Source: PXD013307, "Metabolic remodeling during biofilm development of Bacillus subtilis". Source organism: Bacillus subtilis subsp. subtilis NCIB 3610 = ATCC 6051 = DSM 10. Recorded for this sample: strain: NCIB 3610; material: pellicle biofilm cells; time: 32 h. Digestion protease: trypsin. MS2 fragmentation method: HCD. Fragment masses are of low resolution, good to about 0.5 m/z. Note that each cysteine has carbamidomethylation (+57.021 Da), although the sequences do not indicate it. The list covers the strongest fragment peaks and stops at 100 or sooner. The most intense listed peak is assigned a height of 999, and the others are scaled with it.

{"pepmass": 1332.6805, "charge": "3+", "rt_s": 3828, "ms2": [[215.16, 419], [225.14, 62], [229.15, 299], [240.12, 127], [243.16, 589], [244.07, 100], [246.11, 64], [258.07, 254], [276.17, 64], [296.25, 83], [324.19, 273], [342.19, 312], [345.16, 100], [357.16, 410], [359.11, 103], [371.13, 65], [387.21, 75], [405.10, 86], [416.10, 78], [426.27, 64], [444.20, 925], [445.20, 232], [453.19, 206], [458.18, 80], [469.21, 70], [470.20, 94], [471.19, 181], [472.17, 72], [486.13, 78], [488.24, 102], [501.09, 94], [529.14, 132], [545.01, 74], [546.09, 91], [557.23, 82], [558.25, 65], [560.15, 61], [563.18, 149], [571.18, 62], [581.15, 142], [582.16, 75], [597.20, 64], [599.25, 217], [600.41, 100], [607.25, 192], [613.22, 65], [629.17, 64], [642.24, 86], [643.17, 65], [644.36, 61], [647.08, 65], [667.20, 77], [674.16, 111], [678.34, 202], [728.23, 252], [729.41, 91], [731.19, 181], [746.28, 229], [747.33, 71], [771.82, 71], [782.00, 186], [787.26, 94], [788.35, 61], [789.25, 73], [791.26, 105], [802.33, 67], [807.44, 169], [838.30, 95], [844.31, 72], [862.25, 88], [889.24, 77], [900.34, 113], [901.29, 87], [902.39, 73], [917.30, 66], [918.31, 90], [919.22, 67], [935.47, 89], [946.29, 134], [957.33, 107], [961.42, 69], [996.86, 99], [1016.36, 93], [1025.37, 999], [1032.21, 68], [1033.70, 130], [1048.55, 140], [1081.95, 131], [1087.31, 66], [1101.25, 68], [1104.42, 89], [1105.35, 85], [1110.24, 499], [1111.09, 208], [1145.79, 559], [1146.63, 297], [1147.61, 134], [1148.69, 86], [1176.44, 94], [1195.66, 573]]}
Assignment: EIVEQFGDDQLDAFVAGIGTGGTITGAGEVLKEAYPSIK
Est. probability: 0.98
Could also be: none in contention
Modifications: none
Mass error: +3.6 ppm
Explained intensity: 50%
Species: Bacillus subtilis
Precursor neutral mass: 3995.020 Da
Order not shown by the fragments: E1-I2, G7-D8, D9-V15, G17-I18, G19-I24, T25-E29, P36-K39
Fragment ions: 215.16 = a2; 225.14 = b2-H2O; 243.16 = b2; 324.19 = b3-H2O; 342.19 = b3; 426.27 = y4-H2O; 444.20 = y4; 445.20 = y4 13C; 453.19 = b4-H2O; 471.19 = b4; 472.17 = b4 13C; 599.25 = b5; 600.41 = b5 13C; 607.25 = y5; 678.34 = y6; 746.28 = b6; 747.33 = b6 13C; 782.00 = y15^2; 807.44 = y7; 900.34 = b8-H2O; 918.31 = b8; 919.22 = b8 13C; 935.47 = y8; 1016.36 = b9-NH3; 1025.37 = y21^2; 1048.55 = y9; 1081.95 = b21^2 or y22^2; 1110.24 = y23^2; 1145.79 = y24^2; 1147.61 = y10; 1148.69 = y10 13C